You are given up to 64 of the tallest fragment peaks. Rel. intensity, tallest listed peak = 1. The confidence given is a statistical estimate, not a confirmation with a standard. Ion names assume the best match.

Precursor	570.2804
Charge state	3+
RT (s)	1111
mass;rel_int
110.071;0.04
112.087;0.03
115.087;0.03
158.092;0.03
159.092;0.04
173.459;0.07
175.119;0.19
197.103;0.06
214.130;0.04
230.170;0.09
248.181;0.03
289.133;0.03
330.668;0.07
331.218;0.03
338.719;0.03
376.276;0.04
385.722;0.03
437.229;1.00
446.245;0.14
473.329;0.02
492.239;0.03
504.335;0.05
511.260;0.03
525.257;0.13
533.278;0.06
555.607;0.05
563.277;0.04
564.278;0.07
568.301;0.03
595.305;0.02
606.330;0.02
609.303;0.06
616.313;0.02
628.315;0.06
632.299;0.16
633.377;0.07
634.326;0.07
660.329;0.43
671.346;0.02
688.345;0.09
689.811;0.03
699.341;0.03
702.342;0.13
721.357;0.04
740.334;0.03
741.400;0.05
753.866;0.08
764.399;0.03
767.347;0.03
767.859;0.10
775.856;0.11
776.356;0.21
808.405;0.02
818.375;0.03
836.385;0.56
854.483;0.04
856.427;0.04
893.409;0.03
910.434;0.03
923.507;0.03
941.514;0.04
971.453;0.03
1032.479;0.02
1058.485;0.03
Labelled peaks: y7²⁺ (437.229); b6 (836.385); y5 (660.329); y1 (175.119); y11²⁺ (632.299); b2 (446.245); b11²⁺ (702.342); b8²⁺ (525.257); b12²⁺ (767.859); tag ion (230.170); prec-H2O³⁺ (564.278); b4 (634.326); y5²⁺ (330.668); b3 (533.278); b10²⁺ (609.303); b5 (721.357); int GR (214.130); y7-NH3 (856.427); y4 (563.277); imm. W (159.092); y3 (492.239); y1-NH3 (158.092); imm. R-NH3 (112.087); y2-NH3 (289.133); y12²⁺ (689.811); b6-H2O (818.375); y9-NH3 (1058.485); b7 (893.409); b1 (331.218); y8-NH3 (971.453); b8-NH3 (1032.479); b4-H2O (616.313); a4 (606.330)
Best candidate: (+229.16)-TDSTSDGRPAWMR (99%)
PTMs: a TMT 6/10/11-plex tag on the N-terminus; Formula: C68[13C]4H114N21[15N]O24S; Monoisotopic mass: 1707.8202 Da; Share of listed intensity explained: 72%; Bonds covered: 12 of 12; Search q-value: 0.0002; From protein: Cytoplasmic dynein 1 heavy chain 1 (DYNC1H1, Q14204); Position in protein: 4366-4378; Stretches of unproven order: none

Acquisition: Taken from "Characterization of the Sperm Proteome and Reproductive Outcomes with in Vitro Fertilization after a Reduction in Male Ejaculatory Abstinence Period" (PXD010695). The biological source of the sample is Homo sapiens. Sample details: material: sperm from semen; clinical group: normal. The peptides come from proteins digested with trypsin. Measured on Orbitrap Fusion (HCD).